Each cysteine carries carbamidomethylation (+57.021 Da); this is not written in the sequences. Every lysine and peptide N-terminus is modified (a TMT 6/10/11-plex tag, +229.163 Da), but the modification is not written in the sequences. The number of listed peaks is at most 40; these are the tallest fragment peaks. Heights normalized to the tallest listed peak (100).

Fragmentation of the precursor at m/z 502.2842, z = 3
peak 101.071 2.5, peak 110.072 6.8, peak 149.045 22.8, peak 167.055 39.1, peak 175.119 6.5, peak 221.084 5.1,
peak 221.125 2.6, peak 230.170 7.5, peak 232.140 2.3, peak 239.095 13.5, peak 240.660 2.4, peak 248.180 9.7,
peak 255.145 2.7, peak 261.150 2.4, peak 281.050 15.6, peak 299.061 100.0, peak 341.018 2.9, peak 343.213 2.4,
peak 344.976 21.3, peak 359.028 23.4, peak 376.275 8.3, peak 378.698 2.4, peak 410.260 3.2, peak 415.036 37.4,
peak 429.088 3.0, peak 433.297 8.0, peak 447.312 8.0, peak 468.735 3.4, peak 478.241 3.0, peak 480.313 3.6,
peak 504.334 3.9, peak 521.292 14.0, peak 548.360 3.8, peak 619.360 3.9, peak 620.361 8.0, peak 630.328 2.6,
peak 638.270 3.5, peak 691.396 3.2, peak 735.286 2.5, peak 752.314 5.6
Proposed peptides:
1) EAAEQATQAK [highly likely, 90%]
Chemical formula: C58[13C]8H111N15[15N]2O22
Precursor error: +0.6 ppm
Matched intensity: 7%
Backbone bonds with an ion: 3 of 9
Stretches of unproven order: E1-E4, Q5-Q8
Peaks accounted for: 101.071 -> Imm-Q; 230.170 -> cleaved tag; 376.275 -> y1; 447.312 -> y2; 630.328 -> b4

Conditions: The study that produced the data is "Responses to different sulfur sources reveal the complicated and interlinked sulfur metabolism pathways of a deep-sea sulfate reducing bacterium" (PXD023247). Sample source (organism): Oceanidesulfovibrio marinus. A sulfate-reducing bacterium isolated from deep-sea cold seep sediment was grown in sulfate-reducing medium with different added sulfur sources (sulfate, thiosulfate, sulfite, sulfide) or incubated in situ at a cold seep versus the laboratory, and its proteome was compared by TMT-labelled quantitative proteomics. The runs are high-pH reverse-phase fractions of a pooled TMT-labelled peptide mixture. Proteins were subjected to digestion with trypsin. The measurements used Q Exactive Plus as the mass spectrometer and HCD for fragmentation.